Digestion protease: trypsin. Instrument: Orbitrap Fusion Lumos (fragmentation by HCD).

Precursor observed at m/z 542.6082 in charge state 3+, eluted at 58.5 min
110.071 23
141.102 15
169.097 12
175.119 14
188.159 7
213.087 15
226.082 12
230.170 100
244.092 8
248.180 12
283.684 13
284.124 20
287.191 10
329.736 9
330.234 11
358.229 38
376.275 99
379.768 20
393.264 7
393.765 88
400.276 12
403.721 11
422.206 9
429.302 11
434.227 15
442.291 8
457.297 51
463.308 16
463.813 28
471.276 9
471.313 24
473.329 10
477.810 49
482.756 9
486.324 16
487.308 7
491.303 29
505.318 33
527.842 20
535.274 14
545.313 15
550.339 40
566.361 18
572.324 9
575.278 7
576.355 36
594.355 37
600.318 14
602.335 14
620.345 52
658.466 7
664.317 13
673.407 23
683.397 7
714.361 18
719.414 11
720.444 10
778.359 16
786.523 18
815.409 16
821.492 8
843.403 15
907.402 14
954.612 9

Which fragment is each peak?
y(1)+	376.275
y(2)+	491.303
y(3)+	620.345
y(4)+	719.414
b(1)+	287.191
b(2)+	434.227
b(3)+	535.274
b(4)+	664.317
b(5)+	778.359
b(6)+	907.402
y(3)-H2O+	602.335
b(3)-CH4SO+	471.276
b(4)-CH4SO+	600.318
b(5)-CH4SO+	714.361
b(6)-CH4SO+	843.403
whole tag	230.170

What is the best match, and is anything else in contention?
(tmt)-GM(ox)TENEVEDK(tmt), 99%
Looks chimeric with: (tmt)-K(tmt)AQPAQPADEPAEK(tmt) (4+, m/z 542.56): y(2)+ 505.318, y(3)+ 576.355, b(2)+ 658.466, y(4)+ 673.407, b(3)+ 786.523, b(5)+ 954.612